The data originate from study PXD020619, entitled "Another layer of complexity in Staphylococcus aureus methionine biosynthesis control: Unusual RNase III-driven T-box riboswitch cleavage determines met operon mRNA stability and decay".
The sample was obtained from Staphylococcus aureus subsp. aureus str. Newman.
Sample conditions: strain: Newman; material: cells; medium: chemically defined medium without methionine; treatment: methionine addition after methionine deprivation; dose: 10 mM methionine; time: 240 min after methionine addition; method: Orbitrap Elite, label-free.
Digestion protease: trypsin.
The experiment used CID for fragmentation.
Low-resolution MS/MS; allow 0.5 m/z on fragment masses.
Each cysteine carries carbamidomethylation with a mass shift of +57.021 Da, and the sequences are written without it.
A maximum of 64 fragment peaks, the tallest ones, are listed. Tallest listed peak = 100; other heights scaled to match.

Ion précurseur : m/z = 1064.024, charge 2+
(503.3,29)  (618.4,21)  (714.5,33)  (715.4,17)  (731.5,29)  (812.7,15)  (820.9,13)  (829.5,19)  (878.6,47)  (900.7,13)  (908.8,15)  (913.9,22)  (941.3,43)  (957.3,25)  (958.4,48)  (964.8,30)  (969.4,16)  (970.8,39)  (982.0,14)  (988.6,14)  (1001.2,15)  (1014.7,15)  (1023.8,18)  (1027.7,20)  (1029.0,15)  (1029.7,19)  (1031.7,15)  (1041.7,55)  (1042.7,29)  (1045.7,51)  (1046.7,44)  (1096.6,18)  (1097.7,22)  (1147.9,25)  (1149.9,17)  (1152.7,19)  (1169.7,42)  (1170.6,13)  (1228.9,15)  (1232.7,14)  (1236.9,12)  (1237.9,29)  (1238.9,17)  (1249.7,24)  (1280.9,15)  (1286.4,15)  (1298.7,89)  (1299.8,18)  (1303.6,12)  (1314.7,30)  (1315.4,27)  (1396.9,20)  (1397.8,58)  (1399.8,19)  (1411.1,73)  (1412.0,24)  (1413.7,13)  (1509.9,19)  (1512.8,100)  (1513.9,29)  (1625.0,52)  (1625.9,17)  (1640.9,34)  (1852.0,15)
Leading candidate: VNSWKDVEQYFLDNIEK
Assignment confidence: very high
Elemental formula: C97H143N23O31
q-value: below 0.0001
Source protein: Putative 5'(3')-deoxyribonucleotidase (SAV0725, P66840)
Location: 164-180
Protein's organism: Staphylococcus aureus
Observed mass: 2126.033 Da
Residues the ladder does not order: N2-W4, N14-I15, E16-K17
Ions assigned: y12 = 1512.8 | y10 = 1298.7 | y11 = 1397.8 | y8 = 1041.7 | b13 = 1625.0 | y7 = 878.6 | y9 = 1169.7 | y13 = 1640.9 | y12 isotope = 1513.9 | y8 isotope = 1042.7 | y6 = 731.5 | y4 = 503.3 | b10 = 1249.7 | y5 = 618.4 | b12 = 1509.9 | b7 = 829.5 | y10 isotope = 1299.8 | b13 isotope = 1625.9 | b15 = 1852.0 | y16(2+) = 1014.7 | b10-17 = 1232.7 | y9 isotope = 1170.6